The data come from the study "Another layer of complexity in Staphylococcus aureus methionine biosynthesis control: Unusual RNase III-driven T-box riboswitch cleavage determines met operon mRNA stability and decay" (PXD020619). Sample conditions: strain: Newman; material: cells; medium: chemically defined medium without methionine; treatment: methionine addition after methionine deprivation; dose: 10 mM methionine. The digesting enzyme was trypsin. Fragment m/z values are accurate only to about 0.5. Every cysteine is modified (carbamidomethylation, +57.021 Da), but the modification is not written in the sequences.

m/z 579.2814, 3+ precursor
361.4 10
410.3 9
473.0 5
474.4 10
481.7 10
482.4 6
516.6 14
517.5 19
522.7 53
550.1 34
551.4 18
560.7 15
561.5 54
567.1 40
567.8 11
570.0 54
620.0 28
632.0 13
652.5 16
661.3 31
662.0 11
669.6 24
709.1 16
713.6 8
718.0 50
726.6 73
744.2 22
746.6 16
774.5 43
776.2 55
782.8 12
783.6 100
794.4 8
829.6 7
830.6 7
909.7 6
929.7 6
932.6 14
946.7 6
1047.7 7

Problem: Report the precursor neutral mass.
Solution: M = (m/z − 1.00728) × 3 = 1734.822 Da.

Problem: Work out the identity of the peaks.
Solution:
474.4,y4
774.5,y7 +AND
1047.7,y10 +TGD
661.3,y12++ +HH
718.0,y13++ +I
783.6,y14++ +M
522.7,y14+++
560.7,y15+++ +L
481.7,b9++
517.5,b10++ +A
632.0,b12++ +ND
713.6,b13++ +Y
652.5,y12-H2O++
709.1,y13-H2O++
829.6,b8-H2O

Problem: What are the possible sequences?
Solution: GLMIHHTGDANDYVGK[Label:13C(6)15N(2)]
Confidence: confident
Other contenders: none close

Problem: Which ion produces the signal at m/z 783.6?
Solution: It is y14++ at m/z 783.6: the last 14 residues (MIHHTGDANDYVGK), charge 2+.